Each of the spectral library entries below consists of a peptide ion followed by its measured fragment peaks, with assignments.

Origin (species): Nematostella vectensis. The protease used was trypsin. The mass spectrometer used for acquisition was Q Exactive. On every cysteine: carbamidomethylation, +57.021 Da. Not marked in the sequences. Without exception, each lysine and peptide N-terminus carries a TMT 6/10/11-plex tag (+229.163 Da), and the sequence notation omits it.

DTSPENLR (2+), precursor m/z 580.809
175.1184|100.0 y1
816.4183|89.1 y7
533.2753|82.6 b3
1003.4830|76.1
873.4136|58.2 b6
230.1696|57.4 tag ion
759.3699|53.0 b5
345.1962|50.6 b1
402.2447|39.6 y3
1142.5961|31.4
385.2175|24.9 y3-NH3
516.8016|24.1
158.0920|22.4 y1-NH3
558.7952|21.9
112.0868|20.0 imm. R-NH3
731.3751|19.2 a5
341.1448|18.4 PEN internal
628.3389|17.7 y5
272.1707|17.5
715.3690|16.7 y6
1002.4795|16.1
446.2432|16.1 b2
273.2115|15.9
110.0712|14.2
248.1799|14.2
931.4404|13.2
200.1387|12.8 NL-CO internal
227.1017|12.3 PE internal
515.2647|10.7 b3-H2O
116.0706|10.3
188.1590|9.9
115.0865|9.0
611.3090|8.9 y5-NH3
288.2025|8.5 y2
772.3914|8.1
505.2828|7.8 a3
548.8001|7.8
376.2761|7.4
156.1127|7.3
323.1333|7.1 PEN-H2O internal
958.4987|7.0
565.8014|6.9
368.1915|6.8
271.1762|6.7 y2-NH3
845.4188|6.6 a6
199.1073|6.0 PE-CO internal
136.0614|5.9
985.4600|5.9
120.0805|5.6
527.2511|5.4
315.6666|5.4
175.1549|5.4
168.0651|5.2
483.7429|5.1
540.8066|5.1
722.3885|5.1
548.8367|5.1
489.2493|4.6
1003.3976|4.6
926.4660|4.6
698.3477|4.4 y6-NH3
421.1712|4.4
193.8073|4.3
228.1342|4.2 NL internal
Assignment confidence: 99%

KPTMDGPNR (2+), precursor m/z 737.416
443.2347|100.0 y4
1031.5919|40.5 b5
230.1694|31.9 tag ion
1316.6874|31.2
587.4258|28.6 b1
1456.7925|16.0
887.4001|15.3 y8
175.1184|11.8 y1
248.1799|11.4
516.2999|10.8 b5++
1315.6895|9.5
559.4313|8.2 a1
426.2083|7.6 y4-NH3
176.1591|6.9
158.1355|6.9
490.3372|5.8
707.3973|5.4
728.4088|4.0 p-H2O++
376.2743|3.7
1298.6658|3.4
1409.6162|3.3
874.4649|3.2
1299.7085|3.2 b8
637.3727|2.9
112.0868|2.7 imm. R-NH3
715.4000|2.6
272.1339|2.5 y2-NH3
188.1588|2.3
1244.6534|2.3
544.8120|2.1 b6++
659.4263|2.1
815.4913|2.0
916.5658|2.0 b4
870.3726|1.9 y8-NH3
430.2987|1.9
933.5897|1.7
173.1491|1.6
959.6066|1.6
412.2751|1.6
386.2136|1.5 y3
409.1806|1.5
1088.6144|1.4 b6
785.5247|1.4 b3
720.3013|1.4
649.8356|1.3
504.3320|1.3
541.2354|1.3 y5-NH3
313.2422|1.2
369.1877|1.2 y3-NH3
586.4235|1.2
888.5714|1.1 a4
113.0709|1.0
593.3361|1.0 b7++
425.2246|1.0 y4-H2O
Assignment confidence: 99%

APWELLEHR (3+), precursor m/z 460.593
301.2059|100.0 b1
556.3425|86.1 a3
312.1765|83.9 y2
713.3788|71.8 b4
175.1183|67.8 y1
554.3024|66.4 y4
584.3361|53.6 b3
102.0549|51.1 imm. E
667.3857|42.9 y5
441.2190|37.4 y3
110.0711|32.6 imm. H
398.2587|19.3 b2
230.1694|18.6 tag ion
159.0910|17.3 imm. W
685.3840|16.5 a4
345.1957|15.3
273.2112|15.3 a1
295.1501|13.7 y2-NH3
796.4280|13.3 y6
826.4623|11.1 b5
227.0904|10.4
249.0971|9.9 EH-H2O internal
252.1444|9.7
199.1796|8.2 LL-CO internal
284.1377|7.9 PW internal
444.2631|7.6
215.1380|7.4 EL-CO internal
778.4167|7.2 y6-H2O
423.2085|7.0 y3-H2O
538.3318|7.0
267.1079|7.0 EH internal
256.1429|5.7 PW-CO internal
467.2812|5.6
562.3182|5.4
413.1821|5.2 PWE internal
376.2743|5.0
208.6382|4.8
155.0920|4.8
294.1660|4.7 y2-H2O
424.1917|4.5 y3-NH3
173.0802|4.5
449.2359|4.4
212.1076|4.4 y3-H2O++
406.1815|4.3
300.2025|4.3
176.1589|4.2
537.2763|4.0 y4-NH3
415.2858|3.9
174.0544|3.9
455.2794|3.9
221.1026|3.9
120.0805|3.8
185.6354|3.8
416.2684|3.7
146.0594|3.7
277.1394|3.6
116.0704|3.5
112.0867|3.4 imm. R-NH3
170.0596|3.3
798.4658|3.1 a5
243.1329|3.0 EL internal
675.4022|3.0
363.1771|2.8
227.1741|2.7 LL internal
Assignment confidence: 99%

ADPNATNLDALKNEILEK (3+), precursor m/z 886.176
416.2326|100.0 b2
785.4568|64.9
230.1692|62.5 tag ion
2242.2788|35.7
2500.3782|32.2
376.2742|22.4 y1
543.3315|18.1
2640.4819|16.8
656.4152|14.8
301.2058|14.8 b1
176.1589|12.3
1513.9176|11.5
1250.1952|11.2
618.4000|11.2 y3
505.3159|10.0 y2
343.2525|9.4
273.2111|7.9 a1
1927.0256|7.9
974.5687|7.5 y6
731.4827|7.4 y4
1141.5653|7.4 b9
158.1354|7.1
188.1588|7.0
1331.8243|6.9 y7
1121.1422|6.8 y16++
175.1183|6.8
2482.3672|6.8
120.0805|6.6
110.0711|6.0
627.3275|5.8 b4
414.2893|5.7
698.3638|5.4 b5
1960.1462|5.1
880.5081|4.7
2040.1117|4.2
2428.3503|4.0
2031.1886|3.8
2085.1519|3.7
2153.1904|3.6
1358.8197|3.6
315.2580|3.6
136.0752|3.5
860.5248|3.4 y5
140.0465|3.4
1682.9421|2.9 b12
248.1797|2.9
1142.1230|2.9
963.5169|2.9 b14++
1445.9114|2.9
212.1020|2.9
2224.2520|2.9 y16-NH3
799.4086|2.8 b6
1859.1033|2.8
2357.3059|2.6
913.4586|2.6 b7
726.3383|2.6
415.2300|2.5
132.1439|2.5
1516.9463|2.5
1899.0275|2.5
1745.0557|2.3
1026.5377|2.3 b8
2084.1565|2.3
283.1389|2.3 PNA internal
Assignment confidence: 99%

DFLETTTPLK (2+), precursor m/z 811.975
586.4105|100.0 y3
230.1693|92.4 tag ion
376.2744|68.1 y1
345.1959|55.5 b1
734.3890|50.1 b4
1465.8081|46.5
492.2638|43.2 b2
940.5060|35.6
605.3473|35.4 b3
124.0868|28.4
883.4844|26.5
889.5513|25.8 y6
687.4578|25.2 y4
1037.5314|23.1 b7
1019.5197|22.7 b7-H2O
835.4363|21.7 b5
464.2690|21.1 a2
802.9656|19.5 p-H2O++
1578.9091|19.2
1018.5946|19.1 y7
936.4843|17.8 b6
176.1590|17.8
1463.8138|17.4
788.5046|16.9 y5
577.3528|15.9 a3
918.4734|15.6 b6-H2O
110.0712|11.0
527.2984|11.0
188.1589|10.9
1131.6794|10.5 y8
273.2112|9.6
136.0752|9.5
1025.5939|9.4
1278.7478|9.2 y9
706.3956|9.1 a4
993.5023|8.3
429.2827|7.7
393.2321|7.6
1247.6681|7.1 b9
175.1183|6.9
248.1798|6.8
892.4557|6.5
817.4258|6.5 b5-H2O
1009.5355|6.3 a7
975.4889|6.1
158.1347|5.9
1393.7714|5.8
1001.5089|5.7
140.0466|5.6
489.3576|5.6 y2
636.3549|5.5
1447.7937|4.9
908.4909|4.8 a6
576.8311|4.7
120.0806|4.6 imm. F
793.9597|4.6
791.5562|4.4
1421.7777|4.4
807.4437|4.3 a5
499.2976|3.9
664.3834|3.9
643.4310|3.8
1000.5866|3.7 y7-H2O
505.3179|3.7
Assignment confidence: 99%

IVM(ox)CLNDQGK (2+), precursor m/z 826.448
1587.8862|100.0
230.1692|68.2 tag ion
140.0465|40.4
343.2525|27.3 b1
1430.7571|22.4
315.2577|19.5 a1
561.3533|18.6 y3
110.0711|16.7
168.0648|14.9
176.1588|14.9
376.2741|14.1 y1
1245.6404|13.2 y9-CH4SO
442.3202|12.1 b2
1146.5743|11.8 y8-CH4SO
138.0546|11.0
1429.7581|10.5
1027.5399|10.3 b7-CH4SO
248.1796|10.2
414.3269|9.9 a2
785.9330|9.9
307.1042|9.5
369.2090|9.5
433.2952|9.5 y2
245.1803|8.2
204.0878|7.5
175.1184|7.2
1494.7590|7.0
188.1588|6.4
164.0464|6.2
751.9200|6.1
818.9343|5.7
544.3244|5.7 y3-NH3
1063.5297|5.5 y7
325.1139|5.3
266.0777|5.0
790.4216|4.9 y5
473.3264|4.8
903.5037|4.8 y6
355.1930|4.6
525.3570|4.4 b3-CH4SO
150.0544|4.3
735.9280|4.3
136.0751|4.1
186.0753|3.9
1042.4376|3.9
1369.7664|3.9
171.0757|3.7
289.0933|3.7
284.0876|3.5
676.3772|3.3 y4
513.2509|3.3
229.1656|3.3
703.0599|3.1
351.1971|3.0
554.2760|3.0
1493.7516|2.9
158.1357|2.9
101.0709|2.9 imm. Q
398.2585|2.8
1358.7291|2.8
531.2623|2.7
1029.5482|2.7
798.4741|2.6 b5-CH4SO
798.4631|2.5
Assignment confidence: 99%